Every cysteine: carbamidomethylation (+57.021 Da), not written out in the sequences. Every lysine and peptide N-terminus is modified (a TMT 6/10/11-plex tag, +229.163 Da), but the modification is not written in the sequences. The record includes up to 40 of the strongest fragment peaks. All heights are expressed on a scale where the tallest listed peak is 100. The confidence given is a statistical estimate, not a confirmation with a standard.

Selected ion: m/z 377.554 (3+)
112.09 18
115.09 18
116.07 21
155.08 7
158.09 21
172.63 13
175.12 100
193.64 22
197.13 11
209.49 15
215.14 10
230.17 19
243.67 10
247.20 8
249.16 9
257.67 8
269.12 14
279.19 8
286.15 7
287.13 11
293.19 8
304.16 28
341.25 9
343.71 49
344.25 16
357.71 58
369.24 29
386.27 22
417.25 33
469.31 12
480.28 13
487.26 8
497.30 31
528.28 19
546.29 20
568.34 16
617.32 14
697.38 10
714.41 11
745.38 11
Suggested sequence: RQAEIER, almost certain
Formula: C44[13C]4H84N15[15N]O15
Bonds covered: 6 of 6
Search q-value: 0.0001
Source protein: LIM domain only protein 7 (LMO7, Q8WWI1)
Protein positions: 1379-1385
Organism: Homo sapiens
Interpreted peaks: 175.12 = y1 +R | 304.16 = y2 +E | 417.25 = y3 +I | 546.29 = y4 +E | 617.32 = y5 +A | 745.38 = y6 +Q | 386.27 = b1 +R | 193.64 = b1 2+ | 257.67 = b2 2+ +Q | 293.19 = b3 2+ +A | 714.41 = b4 +E | 357.71 = b4 2+ | 158.09 = y1-NH3 | 286.15 = y2-H2O | 287.13 = y2-NH3 | 528.28 = y4-H2O | 497.30 = b2-NH3 | 249.16 = b2-NH3 2+ | 568.34 = b3-NH3 | 697.38 = b4-NH3 | 112.09 = imm R-NH3 | 230.17 = whole tag

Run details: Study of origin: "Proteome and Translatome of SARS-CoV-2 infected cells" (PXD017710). In terms of species, the sample is from Homo sapiens. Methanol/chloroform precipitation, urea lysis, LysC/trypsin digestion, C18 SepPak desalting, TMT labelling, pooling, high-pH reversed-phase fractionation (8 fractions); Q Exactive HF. Experimental condition: run type: fraction series; material: cells; fraction: 1. The digest was prepared with trypsin. Tandem mass spectra were obtained on Q Exactive HF by means of HCD fragmentation.